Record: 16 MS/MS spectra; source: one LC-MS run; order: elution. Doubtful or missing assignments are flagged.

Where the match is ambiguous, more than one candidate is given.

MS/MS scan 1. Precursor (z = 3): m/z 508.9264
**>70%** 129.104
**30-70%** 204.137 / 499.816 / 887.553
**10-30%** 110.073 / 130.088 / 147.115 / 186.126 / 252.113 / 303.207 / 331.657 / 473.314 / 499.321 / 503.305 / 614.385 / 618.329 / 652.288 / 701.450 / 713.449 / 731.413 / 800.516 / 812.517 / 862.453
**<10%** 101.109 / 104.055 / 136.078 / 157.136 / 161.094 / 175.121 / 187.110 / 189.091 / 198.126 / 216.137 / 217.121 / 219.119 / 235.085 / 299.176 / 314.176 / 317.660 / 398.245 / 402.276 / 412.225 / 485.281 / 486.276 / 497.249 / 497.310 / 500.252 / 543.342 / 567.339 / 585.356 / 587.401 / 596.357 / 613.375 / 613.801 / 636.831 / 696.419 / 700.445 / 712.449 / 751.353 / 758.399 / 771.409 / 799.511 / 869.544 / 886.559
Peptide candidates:
* NHTATHMLDQSLR with an M+1 precursor (0.99)
Peak identities: imm(M) (104.06), imm(H) (110.07), y1 (175.12), b2-NH3 (235.09), b2 (252.11), b6^2 (331.66), y4-NH3 (486.28), y4 (503.31), y5 (618.33), y11^2 (636.83), y6 (731.41), y7 (862.45)

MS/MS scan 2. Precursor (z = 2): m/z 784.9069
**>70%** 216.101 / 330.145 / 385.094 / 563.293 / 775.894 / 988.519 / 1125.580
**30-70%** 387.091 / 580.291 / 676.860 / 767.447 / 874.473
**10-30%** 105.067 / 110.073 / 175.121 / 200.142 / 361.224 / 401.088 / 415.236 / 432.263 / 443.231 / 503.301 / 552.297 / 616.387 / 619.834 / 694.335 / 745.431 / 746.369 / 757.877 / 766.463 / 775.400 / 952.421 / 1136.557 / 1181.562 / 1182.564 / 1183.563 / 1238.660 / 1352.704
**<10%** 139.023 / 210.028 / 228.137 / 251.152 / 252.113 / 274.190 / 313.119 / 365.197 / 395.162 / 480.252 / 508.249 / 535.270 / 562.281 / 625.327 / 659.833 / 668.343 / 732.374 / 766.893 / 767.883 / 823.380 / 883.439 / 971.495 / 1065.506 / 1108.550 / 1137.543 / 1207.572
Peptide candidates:
* SQNLHNEEIAASVR with an M+1 precursor (0.99)
Peak identities: imm(H) (110.07), y1 (175.12), NL-CO internal (200.14), b2 (216.10), NL internal (228.14), LH internal (251.15), HN internal (252.11), y2 (274.19), b3-NH3 (313.12), b3 (330.15), y3 (361.22), NLH internal (365.20), y4-NH3 (415.24), y4 (432.26), b4 (443.23), y5 (503.30), a5 (552.30), b5-H2O (562.28), y10^2 (563.29), b5 (580.29), y6 (616.39), y11^2 (619.83), y12-NH3^2 (668.34), y12^2 (676.86), b6 (694.34), y13-NH3^2 (732.37), y7 (745.43), parent-H2O^2 (775.40), parent-NH3^2 (775.89), b7 (823.38), y8 (874.47), b8 (952.42), y9-NH3 (971.50), y9 (988.52), b9 (1065.51), y10-NH3 (1108.55), y10 (1125.58), b10 (1136.56), y11 (1238.66), y12 (1352.70)

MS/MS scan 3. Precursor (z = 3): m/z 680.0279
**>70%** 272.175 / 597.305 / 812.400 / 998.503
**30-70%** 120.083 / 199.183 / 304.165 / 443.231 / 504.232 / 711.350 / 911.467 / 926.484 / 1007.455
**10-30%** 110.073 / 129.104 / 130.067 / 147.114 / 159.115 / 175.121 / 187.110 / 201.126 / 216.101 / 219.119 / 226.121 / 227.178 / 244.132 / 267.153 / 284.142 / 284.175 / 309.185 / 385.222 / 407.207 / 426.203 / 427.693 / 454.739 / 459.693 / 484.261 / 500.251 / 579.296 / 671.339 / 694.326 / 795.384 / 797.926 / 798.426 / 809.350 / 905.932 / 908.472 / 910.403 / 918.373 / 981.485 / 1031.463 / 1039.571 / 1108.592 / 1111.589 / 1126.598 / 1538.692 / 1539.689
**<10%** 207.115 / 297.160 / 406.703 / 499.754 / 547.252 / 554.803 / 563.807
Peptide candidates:
* DKAQPWSLISVTNPDTHK with an M+1 precursor (0.99)
Peak identities: imm(H) (110.07), y1-H2O (129.10), y1 (147.11), SV-CO internal (159.12), SV internal (187.11), LI-CO internal (199.18), SL internal (201.13), TN internal (216.10), b2-H2O (226.12), LI internal (227.18), b2 (244.13), PW internal (284.14), y2 (284.18), b3-H2O (297.16), y3 (385.22), y7^2 (406.70), b7^2 (407.21), b4-NH3 (426.20), b4 (443.23), b8-H2O^2 (454.74), PWSL internal (484.26), y9^2 (499.75), y4 (500.25), b10-H2O^2 (554.80), b10^2 (563.81), y5-H2O (579.30), y5 (597.31), y6-NH3 (694.33), y6 (711.35), b7-H2O (795.38), y14^2 (797.93), y14^2 13C (798.43), y7 (812.40), b8-H2O (908.47), y8 (911.47), b8 (926.48), y9 (998.50), b9 (1039.57), b10-H2O (1108.59), y10 (1111.59), b10 (1126.60)

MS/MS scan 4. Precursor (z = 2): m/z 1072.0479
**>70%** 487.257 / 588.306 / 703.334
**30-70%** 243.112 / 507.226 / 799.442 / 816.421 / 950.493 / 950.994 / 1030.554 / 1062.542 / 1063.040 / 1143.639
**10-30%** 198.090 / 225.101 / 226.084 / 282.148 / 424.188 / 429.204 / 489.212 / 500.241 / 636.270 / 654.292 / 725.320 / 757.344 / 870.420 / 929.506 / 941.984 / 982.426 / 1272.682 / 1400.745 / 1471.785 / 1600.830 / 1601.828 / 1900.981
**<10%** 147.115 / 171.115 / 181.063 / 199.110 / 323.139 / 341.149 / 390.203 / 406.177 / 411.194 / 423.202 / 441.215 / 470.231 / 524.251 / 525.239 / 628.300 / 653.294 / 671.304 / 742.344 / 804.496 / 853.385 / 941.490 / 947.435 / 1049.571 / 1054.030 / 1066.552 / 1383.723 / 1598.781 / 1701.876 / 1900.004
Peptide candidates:
* QNPTTEAQELTLIDTPNEK with an M+1 precursor (0.99)
Peak identities: y1 (147.12), PT-CO internal (171.12), PT internal (199.11), b2-H2O (225.10), b2-NH3 (226.08), b2 (243.11), b3-NH3 (323.14), PNE internal (341.15), y3 (390.20), b4-H2O (423.20), b4-NH3 (424.19), PTTE internal (429.20), b4 (441.22), y4-NH3 (470.23), y4 (487.26), PTTEA internal (500.24), b5-H2O (524.25), b5-NH3 (525.24), y5 (588.31), PTTEAQ internal (628.30), b6-H2O (653.29), b6-H2O 13C (654.29), b6 (671.30), y6 (703.33), b7-NH3 (725.32), b7 (742.34), y7 (816.42), b8-NH3 (853.39), y8 (929.51), y17-H2O^2 (941.49), y17-NH3^2 (941.98), y17^2 (950.49), y17^2 13C (950.99), b9-NH3 (982.43), y9 (1030.55), parent-H2O^2 (1062.54), parent-NH3^2 (1063.04), y10 (1143.64), y11 (1272.68), y12-NH3 (1383.72), y12 (1400.75), y13 (1471.79), y14 (1600.83), y14 13C (1601.83), y15 (1701.88)

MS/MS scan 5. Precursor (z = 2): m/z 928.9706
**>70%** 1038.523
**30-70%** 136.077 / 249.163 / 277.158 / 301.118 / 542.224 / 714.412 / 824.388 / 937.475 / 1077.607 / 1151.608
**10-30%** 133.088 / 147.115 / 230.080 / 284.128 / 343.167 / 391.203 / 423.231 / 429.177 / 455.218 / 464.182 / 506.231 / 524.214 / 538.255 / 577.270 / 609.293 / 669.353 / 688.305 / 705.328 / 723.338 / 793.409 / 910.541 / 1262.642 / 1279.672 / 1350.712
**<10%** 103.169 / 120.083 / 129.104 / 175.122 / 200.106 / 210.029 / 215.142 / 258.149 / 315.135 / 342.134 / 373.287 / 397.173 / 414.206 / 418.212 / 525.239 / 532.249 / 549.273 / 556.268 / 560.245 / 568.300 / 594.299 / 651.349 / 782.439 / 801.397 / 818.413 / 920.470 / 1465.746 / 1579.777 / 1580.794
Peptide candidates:
* YLNDAQITITNADFEK with an M+1 precursor (0.99)
Peak identities: imm(F) (120.08), y1-H2O (129.10), imm(Y) (136.08), y1 (147.12), AQ internal (200.11), IT internal (215.14), ND internal (230.08), a2 (249.16), y2-H2O (258.15), b2 (277.16), NDA internal (301.12), DAQ internal (315.14), LND internal (343.17), b3 (391.20), LNDA internal (414.21), y3 (423.23), NDAQ internal (429.18), b4 (506.23), y4 (538.26), a5 (549.27), b5-NH3 (560.25), b5 (577.27), y5 (609.29), b6-NH3 (688.31), b6 (705.33), y6 (723.34), b7 (818.41), y7 (824.39), y8 (937.48), y9 (1038.52), y10 (1151.61), y11-NH3 (1262.64), y11 (1279.67), y12 (1350.71), y13 (1465.75), y14 (1579.78), b14 (1580.79)

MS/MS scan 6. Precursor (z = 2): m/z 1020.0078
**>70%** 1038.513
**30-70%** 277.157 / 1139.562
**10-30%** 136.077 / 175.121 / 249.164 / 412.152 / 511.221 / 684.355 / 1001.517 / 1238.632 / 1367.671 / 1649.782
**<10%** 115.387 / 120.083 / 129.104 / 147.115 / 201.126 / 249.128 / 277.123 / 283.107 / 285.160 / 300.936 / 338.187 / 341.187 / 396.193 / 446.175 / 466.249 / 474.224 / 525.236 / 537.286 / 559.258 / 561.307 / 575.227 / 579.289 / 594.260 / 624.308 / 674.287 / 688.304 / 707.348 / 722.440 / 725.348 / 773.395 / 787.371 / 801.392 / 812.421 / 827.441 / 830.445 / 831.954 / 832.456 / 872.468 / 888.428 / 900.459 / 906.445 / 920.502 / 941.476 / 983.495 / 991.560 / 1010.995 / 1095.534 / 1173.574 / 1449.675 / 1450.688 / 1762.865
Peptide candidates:
* YLINGQ(-nh3)EVTPEQFAQYR (0.55)
* YLIN(-nh3)GQEVTPEQFAQYR (0.15)
Localization is not certain.
Peak identities for the leading candidate: imm(F) (120.08), imm(Y) (136.08), y1 (175.12), VT internal (201.13), a2 (249.16), b2 (277.16), NGQ(-nh3) internal (283.11), ING internal (285.16), y2 (338.19), INGQ(-nh3) internal (396.19), NGQ(-nh3)E internal (412.15), y3 (466.25), y4 (537.29), b5 (561.31), y5 (684.36), a7 (773.40), b7 (801.39), y6 (812.42), a8 (872.47), b8 (900.46), b9-H2O (983.50), b9 (1001.52), y8 (1038.51), y9 (1139.56), y10 (1238.63), y11 (1367.67), y14 (1649.78), y15 (1762.87)

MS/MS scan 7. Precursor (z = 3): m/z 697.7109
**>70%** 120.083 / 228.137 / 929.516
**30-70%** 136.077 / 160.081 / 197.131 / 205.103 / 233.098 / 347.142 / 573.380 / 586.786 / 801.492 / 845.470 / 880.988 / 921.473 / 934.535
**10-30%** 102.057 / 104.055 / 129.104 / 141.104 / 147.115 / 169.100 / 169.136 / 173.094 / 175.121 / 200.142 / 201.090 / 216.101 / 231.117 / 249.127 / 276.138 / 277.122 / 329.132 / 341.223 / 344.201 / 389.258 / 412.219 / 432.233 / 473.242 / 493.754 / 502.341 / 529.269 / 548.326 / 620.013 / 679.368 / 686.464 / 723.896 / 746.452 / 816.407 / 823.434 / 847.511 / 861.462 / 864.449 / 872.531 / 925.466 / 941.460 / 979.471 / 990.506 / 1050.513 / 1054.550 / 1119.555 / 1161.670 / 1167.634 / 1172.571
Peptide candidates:
* MTPAGMRPVNYADIAILTR with an M+1 precursor (0.99)
Peak identities: imm(M) (104.06), imm(Y) (136.08), y1 (175.12), a2 (205.10), b2 (233.10), y3 (389.26), y4 (502.34), y5 (573.38), y17^3 (620.01), y6 (686.46), y7 (801.49), y15^2 (845.47), y8 (872.53), y16^2 (880.99), y17^2 (929.52)

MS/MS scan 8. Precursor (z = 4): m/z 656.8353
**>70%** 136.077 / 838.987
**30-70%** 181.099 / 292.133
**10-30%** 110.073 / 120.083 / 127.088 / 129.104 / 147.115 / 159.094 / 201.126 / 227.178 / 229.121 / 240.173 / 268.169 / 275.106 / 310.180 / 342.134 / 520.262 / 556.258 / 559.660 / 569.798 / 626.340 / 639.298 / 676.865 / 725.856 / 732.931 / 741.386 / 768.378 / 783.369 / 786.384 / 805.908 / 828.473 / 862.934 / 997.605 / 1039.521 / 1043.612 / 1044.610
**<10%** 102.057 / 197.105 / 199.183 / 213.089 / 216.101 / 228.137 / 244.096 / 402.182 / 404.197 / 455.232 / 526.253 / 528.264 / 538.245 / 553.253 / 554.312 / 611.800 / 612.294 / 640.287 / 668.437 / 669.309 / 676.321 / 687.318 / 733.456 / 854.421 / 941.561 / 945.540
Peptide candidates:
* QSWLN(deam)GVINEETLVNSFHHQAAK with an M+1 precursor (0.90)
Peak identities: imm(E) (102.06), imm(H) (110.07), imm(F) (120.08), y1-H2O (129.10), y1 (147.12), imm(W) (159.09), y2-NH3 (201.13), b2 (216.10), b3 (402.18), y9^2 (520.26), y5 (554.31), y10^2 (569.80), y11^2 (626.34), b6-H2O (669.31), y12^2 (676.87), b6 (687.32), y13^2 (741.39), b7-H2O (768.38), b7 (786.38), y14^2 (805.91), y15-NH3^2 (854.42), y15^2 (862.93), y9 (1039.52)

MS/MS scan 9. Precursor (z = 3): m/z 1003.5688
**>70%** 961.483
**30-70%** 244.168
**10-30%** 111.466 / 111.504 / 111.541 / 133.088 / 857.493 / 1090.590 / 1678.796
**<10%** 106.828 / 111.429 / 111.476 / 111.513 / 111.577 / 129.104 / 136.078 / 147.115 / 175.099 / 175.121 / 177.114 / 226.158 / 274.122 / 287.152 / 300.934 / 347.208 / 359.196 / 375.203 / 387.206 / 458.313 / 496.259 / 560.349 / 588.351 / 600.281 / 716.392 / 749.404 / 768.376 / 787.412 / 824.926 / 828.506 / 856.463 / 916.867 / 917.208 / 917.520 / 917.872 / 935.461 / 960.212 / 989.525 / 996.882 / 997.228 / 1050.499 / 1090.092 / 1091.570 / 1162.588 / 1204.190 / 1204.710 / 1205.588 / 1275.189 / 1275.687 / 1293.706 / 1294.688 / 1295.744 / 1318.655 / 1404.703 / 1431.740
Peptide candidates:
* EENARPLLIAADVYRPAAIDQLEILGR with an M+2 precursor (0.60)
Peak identities: imm(Y) (136.08), y1 (175.12), y4 (458.31), b5 (600.28), y7 (828.51), b15^2 (856.46), y15^2 (857.49), y25^3 (916.87), y25^3 13C (917.21), parent-H2O^3 (996.88), parent-NH3^3 (997.23), b20^2 (1090.09), b10-NH3 (1090.59), y22^2 (1204.19), b23^2 (1275.19), b12-H2O (1275.69), b12 (1293.71), y12 (1295.74)

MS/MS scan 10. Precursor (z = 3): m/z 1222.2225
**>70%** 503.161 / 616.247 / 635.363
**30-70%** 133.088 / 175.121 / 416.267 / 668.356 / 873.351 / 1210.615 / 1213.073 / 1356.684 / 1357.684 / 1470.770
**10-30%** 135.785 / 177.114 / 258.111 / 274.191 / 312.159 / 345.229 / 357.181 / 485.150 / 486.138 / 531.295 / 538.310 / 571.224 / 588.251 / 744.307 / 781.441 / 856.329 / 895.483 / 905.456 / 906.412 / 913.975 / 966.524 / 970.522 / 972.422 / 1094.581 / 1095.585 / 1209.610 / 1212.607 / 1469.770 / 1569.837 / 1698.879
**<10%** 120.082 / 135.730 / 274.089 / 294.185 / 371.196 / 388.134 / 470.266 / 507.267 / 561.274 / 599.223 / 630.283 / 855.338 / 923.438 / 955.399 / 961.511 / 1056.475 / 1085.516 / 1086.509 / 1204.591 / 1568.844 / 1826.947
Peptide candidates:
* QAFDVFNTPTSNETPVDFSNNDDDTEQPPFFK with an M+1 precursor (0.55)
Peak identities: imm(F) (120.08), y2 (294.19), y4 (538.31), b5 (561.27), y5 (635.36), b8-NH3 (906.41), b8 (923.44), y18^2 (1056.48)

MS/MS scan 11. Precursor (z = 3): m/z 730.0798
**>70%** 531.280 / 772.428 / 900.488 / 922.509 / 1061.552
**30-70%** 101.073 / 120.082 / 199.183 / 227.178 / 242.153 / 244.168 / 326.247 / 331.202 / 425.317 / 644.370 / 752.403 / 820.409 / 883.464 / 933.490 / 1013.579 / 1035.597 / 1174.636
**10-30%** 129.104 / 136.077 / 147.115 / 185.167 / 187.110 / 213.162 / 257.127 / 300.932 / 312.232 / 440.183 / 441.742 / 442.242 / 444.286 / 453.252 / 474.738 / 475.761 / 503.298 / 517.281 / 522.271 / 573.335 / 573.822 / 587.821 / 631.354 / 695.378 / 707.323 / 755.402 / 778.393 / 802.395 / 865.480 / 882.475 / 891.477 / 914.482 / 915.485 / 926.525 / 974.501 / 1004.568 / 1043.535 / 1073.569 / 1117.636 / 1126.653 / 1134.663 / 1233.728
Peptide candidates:
* FGYTHTLIQIIQQAELSPK with an M+1 precursor (0.99)
Peak identities: imm(Q) (101.07), imm(F) (120.08), y1-H2O (129.10), imm(Y) (136.08), y1 (147.12), LI-CO internal (199.18), LI internal (227.18), IQ internal (242.15), y2 (244.17), QQ internal (257.13), y3 (331.20), y8-H2O^2 (441.74), y8-H2O^2 13C (442.24), y4 (444.29), THTL internal (453.25), b9-H2O^2 (522.27), b9^2 (531.28), y5 (573.34), b10^2 (587.82), y6 (644.37), b6 (707.32), y7-NH3 (755.40), y7 (772.43), b7-H2O (802.40), b7 (820.41), y8-H2O (882.48), y8-NH3 (883.46), y8 (900.49), b8-H2O (915.49), b8 (933.49), y9 (1013.58), b9-H2O (1043.54), b9 (1061.55), y10 (1126.65), b10 (1174.64)

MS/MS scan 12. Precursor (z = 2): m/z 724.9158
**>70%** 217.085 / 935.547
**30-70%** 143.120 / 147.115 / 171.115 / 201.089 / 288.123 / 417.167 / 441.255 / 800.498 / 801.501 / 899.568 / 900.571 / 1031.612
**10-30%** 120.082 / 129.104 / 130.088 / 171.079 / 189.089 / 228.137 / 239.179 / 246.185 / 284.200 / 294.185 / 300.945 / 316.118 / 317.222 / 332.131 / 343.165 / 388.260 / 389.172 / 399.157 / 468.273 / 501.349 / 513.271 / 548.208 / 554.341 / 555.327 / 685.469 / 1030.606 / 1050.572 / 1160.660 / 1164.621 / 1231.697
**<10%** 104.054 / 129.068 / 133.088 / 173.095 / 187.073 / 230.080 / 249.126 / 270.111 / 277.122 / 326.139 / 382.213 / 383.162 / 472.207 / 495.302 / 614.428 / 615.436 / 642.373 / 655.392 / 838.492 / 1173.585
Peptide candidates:
* GLLNDPNGLIFFK with an M+1 precursor (0.99)
Peak identities: imm(F) (120.08), y1-H2O (129.10), y1-NH3 (130.09), a2 (143.12), y1 (147.12), b2 (171.12), b3 (284.20), y2 (294.19), LND internal (343.17), PNGL internal (382.21), y3 (441.26), y8^2 (468.27), PNGLI internal (495.30), b5 (513.27), y4 (554.34), PNGLIF internal (642.37), y7 (838.49), y8 (935.55), y9 (1050.57), y10 (1164.62)

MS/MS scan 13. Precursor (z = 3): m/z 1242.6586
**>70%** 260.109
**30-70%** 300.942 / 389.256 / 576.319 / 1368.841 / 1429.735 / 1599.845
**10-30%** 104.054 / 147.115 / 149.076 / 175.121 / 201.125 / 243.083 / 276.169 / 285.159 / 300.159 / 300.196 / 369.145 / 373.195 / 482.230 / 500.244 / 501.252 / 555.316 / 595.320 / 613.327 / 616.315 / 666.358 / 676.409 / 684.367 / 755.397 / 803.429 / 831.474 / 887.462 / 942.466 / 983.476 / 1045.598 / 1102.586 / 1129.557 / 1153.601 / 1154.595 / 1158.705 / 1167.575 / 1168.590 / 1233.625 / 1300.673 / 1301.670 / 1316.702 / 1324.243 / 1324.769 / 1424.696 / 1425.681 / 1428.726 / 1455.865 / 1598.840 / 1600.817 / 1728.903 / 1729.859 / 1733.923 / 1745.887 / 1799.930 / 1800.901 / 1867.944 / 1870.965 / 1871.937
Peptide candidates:
* MQIGASEDMDPIGIHTADSLSVSPILTIQDQLISK with an M+2 precursor (0.60)
Peak identities: imm(M) (104.05), y1 (147.12), b2-NH3 (243.08), b2 (260.11), b3 (373.20), b5 (501.25), y12-NH3^2 (676.41), y7 (831.47), y9 (1045.60), y12 (1368.84), y13 (1455.87), b33^2 (1745.89)

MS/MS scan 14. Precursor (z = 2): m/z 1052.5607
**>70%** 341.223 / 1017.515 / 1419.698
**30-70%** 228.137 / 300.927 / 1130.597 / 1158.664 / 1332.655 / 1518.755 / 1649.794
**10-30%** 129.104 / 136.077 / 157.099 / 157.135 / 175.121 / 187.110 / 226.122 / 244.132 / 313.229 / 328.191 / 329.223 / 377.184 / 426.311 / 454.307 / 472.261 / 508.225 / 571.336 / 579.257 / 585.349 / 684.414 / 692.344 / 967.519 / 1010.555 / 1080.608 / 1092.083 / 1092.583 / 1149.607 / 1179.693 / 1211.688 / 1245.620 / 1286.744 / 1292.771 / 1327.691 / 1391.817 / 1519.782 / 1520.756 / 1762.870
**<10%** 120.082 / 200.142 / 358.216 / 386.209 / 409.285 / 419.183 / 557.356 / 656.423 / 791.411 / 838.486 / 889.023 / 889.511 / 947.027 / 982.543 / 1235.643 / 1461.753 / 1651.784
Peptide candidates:
* GVAIIMVSSDLPEVLAMSDR with an M+1 precursor (0.99)
Peak identities: a2 (129.10), b2 (157.10), y1 (175.12), VS internal (187.11), a3 (200.14), b3 (228.14), a4 (313.23), b4 (341.22), y3 (377.18), a5 (426.31), b5 (454.31), y4 (508.23), a6 (557.36), y5 (579.26), b6 (585.35), a7 (656.42), b7 (684.41), y6 (692.34), y7 (791.41), y9 (1017.52), y10 (1130.60), y11 (1245.62), y12 (1332.66), y13 (1419.70), y14 (1518.76), y15 (1649.79), y16 (1762.87)

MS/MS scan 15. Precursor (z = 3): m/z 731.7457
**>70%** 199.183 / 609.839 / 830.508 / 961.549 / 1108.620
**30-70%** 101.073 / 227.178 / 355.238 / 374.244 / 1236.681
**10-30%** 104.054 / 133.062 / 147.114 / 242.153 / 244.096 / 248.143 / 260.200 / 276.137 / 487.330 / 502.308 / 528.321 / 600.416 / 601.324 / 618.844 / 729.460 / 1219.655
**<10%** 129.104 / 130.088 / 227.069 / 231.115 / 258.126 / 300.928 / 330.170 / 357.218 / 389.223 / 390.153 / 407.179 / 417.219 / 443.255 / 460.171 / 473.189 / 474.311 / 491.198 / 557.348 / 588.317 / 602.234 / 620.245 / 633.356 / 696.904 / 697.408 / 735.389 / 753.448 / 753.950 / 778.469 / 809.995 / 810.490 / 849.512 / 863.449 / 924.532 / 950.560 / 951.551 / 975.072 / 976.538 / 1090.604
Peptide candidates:
* DQTDILLSELLTAHLPGQVK with an M+2 precursor (0.90)
Peak identities: imm(Q) (101.07), y1-H2O (129.10), y1-NH3 (130.09), y1 (147.11), b2-NH3 (227.07), b2 (244.10), y3-NH3 (357.22), y3 (374.24), b4 (460.17), y5 (528.32), y13^2 (696.90), y13^2 13C (697.41), y14^2 (753.45), y14^2 13C (753.95), y7 (778.47), y15^2 (810.00), y15^2 13C (810.49), y8 (849.51), y9 (950.56)

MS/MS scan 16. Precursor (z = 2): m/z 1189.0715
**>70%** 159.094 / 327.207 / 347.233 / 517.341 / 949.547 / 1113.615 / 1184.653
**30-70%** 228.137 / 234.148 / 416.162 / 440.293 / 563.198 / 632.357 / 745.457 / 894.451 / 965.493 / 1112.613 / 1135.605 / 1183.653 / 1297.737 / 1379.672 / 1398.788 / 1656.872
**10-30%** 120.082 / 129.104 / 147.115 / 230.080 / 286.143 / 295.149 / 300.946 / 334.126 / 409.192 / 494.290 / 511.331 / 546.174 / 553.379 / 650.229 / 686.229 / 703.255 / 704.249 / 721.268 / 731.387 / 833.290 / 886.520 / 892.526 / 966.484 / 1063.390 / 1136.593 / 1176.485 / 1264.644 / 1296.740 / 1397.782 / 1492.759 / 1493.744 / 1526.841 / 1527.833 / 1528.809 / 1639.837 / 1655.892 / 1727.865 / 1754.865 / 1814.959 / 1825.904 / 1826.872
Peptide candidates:
* DNWM(ox)SAEETLAYGFIDGILSK with an M+1 precursor (0.99)
Peak identities: imm(F) (120.08), y1-H2O (129.10), y1 (147.12), imm(W) (159.09), b2 (230.08), y2 (234.15), IDG internal (286.14), WM(ox) internal (334.13), y3 (347.23), b3 (416.16), y5 (517.34), b4-NH3 (546.17), b4 (563.20), b5 (650.23), b6-H2O (703.26), b6-NH3 (704.25), b6 (721.27), y7 (745.46), b7-NH3 (833.29), y8 (892.53), y9 (949.55), y10 (1112.61), y10 13C (1113.62), y11 (1183.65), y11 13C (1184.65), y12 (1296.74), y12 13C (1297.74), y13 (1397.78), y13 13C (1398.79), y14 (1526.84), y14 13C (1527.83)

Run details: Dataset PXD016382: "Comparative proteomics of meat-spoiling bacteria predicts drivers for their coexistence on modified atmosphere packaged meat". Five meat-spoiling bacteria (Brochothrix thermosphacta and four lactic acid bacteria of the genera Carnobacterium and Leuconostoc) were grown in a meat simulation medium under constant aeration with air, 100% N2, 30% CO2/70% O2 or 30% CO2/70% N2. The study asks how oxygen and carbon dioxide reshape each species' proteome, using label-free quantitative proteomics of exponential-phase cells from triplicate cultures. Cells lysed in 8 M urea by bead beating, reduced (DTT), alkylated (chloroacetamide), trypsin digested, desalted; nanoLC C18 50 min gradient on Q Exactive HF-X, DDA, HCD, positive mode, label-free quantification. The protein sample was treated with trypsin for digestion. Tandem mass spectra were obtained on Q Exactive HF-X by means of HCD fragmentation.